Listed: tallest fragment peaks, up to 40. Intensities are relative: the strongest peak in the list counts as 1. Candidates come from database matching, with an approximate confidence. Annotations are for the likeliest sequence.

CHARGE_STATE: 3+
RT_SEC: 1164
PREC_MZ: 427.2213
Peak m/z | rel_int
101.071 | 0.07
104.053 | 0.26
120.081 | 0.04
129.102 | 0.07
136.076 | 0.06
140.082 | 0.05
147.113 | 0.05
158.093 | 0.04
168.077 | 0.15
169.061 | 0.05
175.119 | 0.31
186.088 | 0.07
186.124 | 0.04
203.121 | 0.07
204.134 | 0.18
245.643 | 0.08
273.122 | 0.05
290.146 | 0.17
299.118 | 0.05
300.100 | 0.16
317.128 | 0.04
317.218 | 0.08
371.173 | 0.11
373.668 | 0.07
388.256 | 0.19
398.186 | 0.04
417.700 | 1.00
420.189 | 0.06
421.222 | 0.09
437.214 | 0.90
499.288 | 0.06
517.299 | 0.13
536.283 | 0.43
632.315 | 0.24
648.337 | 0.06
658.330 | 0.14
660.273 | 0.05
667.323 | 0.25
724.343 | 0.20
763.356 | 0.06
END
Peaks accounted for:
- 147.113: y1+ +K
- 204.134: y2+ +G
- 317.218: y3+ +L
- 388.256: y4+ +A
- 517.299: y5+ +E
- 648.337: y6+ +M
- 421.222: b3+ +YRT
- 632.315: b5+ +PN
- 763.356: b6+ +M
- 129.102: y1-H2O+
- 186.124: y2-H2O+
- 499.288: y5-H2O+
- 373.668: b6-NH3++
- 104.053: imm M
- 136.076: imm Y
Suggested sequence: YRTPNMEALGK - confident, 99%
Calculated monoisotopic mass: 1278.6391 Da; Error: +2.4 ppm; Intensity explained: 26%
Probably co-isolated: QGMVFDR (2+, m/z 426.71): y1+ 175.119, b2+ 186.088, y2+ 290.146, b3+ 317.128, y3+ 437.214, y4+ 536.283, y5+ 667.323, y6+ 724.343

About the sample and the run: Taxonomy: Akkermansia muciniphila ATCC BAA-835. The sample: strain: MucT (ATCC BAA-835); material: cells; medium: basal medium; treatment: vehicle control; time: 21 h. The proteins had been digested by trypsin. Mass spectrometer Orbitrap Exploris 480, fragmentation HCD.